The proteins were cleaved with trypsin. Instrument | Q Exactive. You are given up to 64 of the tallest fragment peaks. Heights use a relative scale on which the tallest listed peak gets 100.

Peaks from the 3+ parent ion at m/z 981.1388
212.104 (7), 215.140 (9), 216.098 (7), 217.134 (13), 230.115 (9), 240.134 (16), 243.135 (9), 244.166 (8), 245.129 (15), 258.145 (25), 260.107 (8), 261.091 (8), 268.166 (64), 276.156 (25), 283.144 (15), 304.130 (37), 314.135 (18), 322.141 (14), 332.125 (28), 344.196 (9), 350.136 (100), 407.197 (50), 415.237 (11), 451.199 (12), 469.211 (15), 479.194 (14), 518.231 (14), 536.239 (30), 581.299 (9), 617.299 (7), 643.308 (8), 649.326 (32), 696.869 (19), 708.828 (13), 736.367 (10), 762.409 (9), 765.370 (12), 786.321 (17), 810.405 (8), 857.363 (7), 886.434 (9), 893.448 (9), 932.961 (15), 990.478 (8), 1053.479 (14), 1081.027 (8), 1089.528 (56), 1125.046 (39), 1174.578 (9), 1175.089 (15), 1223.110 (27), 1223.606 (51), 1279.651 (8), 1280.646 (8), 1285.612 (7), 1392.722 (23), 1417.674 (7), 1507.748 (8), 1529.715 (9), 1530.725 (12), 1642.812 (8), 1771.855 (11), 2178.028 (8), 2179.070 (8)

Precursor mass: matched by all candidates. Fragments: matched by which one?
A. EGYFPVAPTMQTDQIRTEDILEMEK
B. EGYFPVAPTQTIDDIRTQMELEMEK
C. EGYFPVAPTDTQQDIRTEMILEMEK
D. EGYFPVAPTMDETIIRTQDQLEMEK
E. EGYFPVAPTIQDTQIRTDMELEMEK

C, sequence EGYFPVAPTDTQQDIRTEMILEMEK. Match counts for b and y ions: 13 for A, 11 for B, 18 for C, 11 for D and 11 for E.

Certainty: 0.99
Assignments:
212.104: int TQ-H2O
215.140: int LE-CO
217.134: int FP-CO
230.115: int TQ
243.135: int LE
245.129: int FP
258.145: y2-H2O
260.107: y4-NH3++
261.091: int EM
268.166: int PVA
276.156: y2
314.135: int PTD
322.141: a3
332.125: b3-H2O
344.196: int FPV
350.136: b3
407.197: y3
415.237: int FPVA
479.194: b4-H2O
518.231: y4-H2O
536.239: y4
581.299: int PVAPTD
649.326: y5
696.869: y11++
762.409: y6
893.448: y7
932.961: y15++
990.478: y16++
1081.027: y18-NH3++
1089.528: y18++
1125.046: y19++
1174.578: y20++
1175.089: y20++ M+1
1223.110: y21++
1223.606: y21++ M+1
1279.651: y10
1280.646: y10 M+1
1392.722: y11
1507.748: y12
2178.028: y18